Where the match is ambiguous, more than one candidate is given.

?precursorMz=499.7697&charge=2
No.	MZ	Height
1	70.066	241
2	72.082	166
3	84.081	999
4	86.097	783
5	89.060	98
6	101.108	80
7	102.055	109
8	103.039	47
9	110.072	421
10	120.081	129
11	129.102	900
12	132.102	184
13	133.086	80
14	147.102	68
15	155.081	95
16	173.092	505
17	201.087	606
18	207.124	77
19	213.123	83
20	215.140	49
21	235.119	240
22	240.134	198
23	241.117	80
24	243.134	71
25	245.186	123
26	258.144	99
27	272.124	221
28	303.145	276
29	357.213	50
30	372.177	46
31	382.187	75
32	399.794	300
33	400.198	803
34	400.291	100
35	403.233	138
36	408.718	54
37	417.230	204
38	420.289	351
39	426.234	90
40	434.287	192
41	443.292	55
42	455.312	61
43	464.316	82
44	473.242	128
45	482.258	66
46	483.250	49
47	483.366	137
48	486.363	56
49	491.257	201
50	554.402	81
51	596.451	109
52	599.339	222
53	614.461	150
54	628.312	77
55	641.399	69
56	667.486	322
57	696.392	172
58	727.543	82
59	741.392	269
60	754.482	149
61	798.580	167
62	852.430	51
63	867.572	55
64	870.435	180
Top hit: KELEVPHF
Assignment confidence: almost certain, 99%
Elemental formula: C47H71N11O13
Calculated monoisotopic mass: 997.5233 Da
Error: +1.6 ppm
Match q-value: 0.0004
Protein: Programmed cell death protein 4 (PDCD4, Q53EL6)
Stretches of unproven order: E4-V5
Labelled peaks: 84.081 [imm(K-NH3)], 400.198 [y3+], 86.097 [imm(L/I)], 110.072 [imm(H)], 303.145 [y2+], 741.392 [y6+], 70.066 [imm(P)], 599.339 [b5+], 417.230 [b7++], 491.257 [p-NH3++], 240.134 [b2-H2O+], 870.435 [y7+], 696.392 [b6+], 72.082 [imm(V)], 120.081 [imm(F)], 102.055 [imm(E)], 258.144 [b2+], 241.117 [b2-NH3+], 101.108 [a1+], 628.312 [y5+], 382.187 [y3-H2O+], 482.258 [b4-H2O+], 408.718 [b7-NH3++], 852.430 [y7-H2O+], 372.177 [ELE internal]
Another precursor seems to contribute: AEALKKLIL, charge 2, m/z 499.83; its peaks: 132.102 [y1+], 201.087 [b2+], 245.186 [y2+], 272.124 [b3+], 486.363 [y4+], 614.461 [y5+], 641.399 [b6+], 727.543 [y6+], 754.482 [b7+], 798.580 [y7+]

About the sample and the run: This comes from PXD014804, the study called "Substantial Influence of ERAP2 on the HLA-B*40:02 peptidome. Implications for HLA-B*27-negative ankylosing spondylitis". The sample was sourced from Homo sapiens. The sample: strain: HMy2.C1R transfected with HLA-B*40:02; material: B lymphoblastoid cells; extract: HLA class I-bound peptides (W6/32 immunoaffinity, acid elution). Protease treatment was omitted before the peptides were measured. Acquisition: HCD on Q Exactive.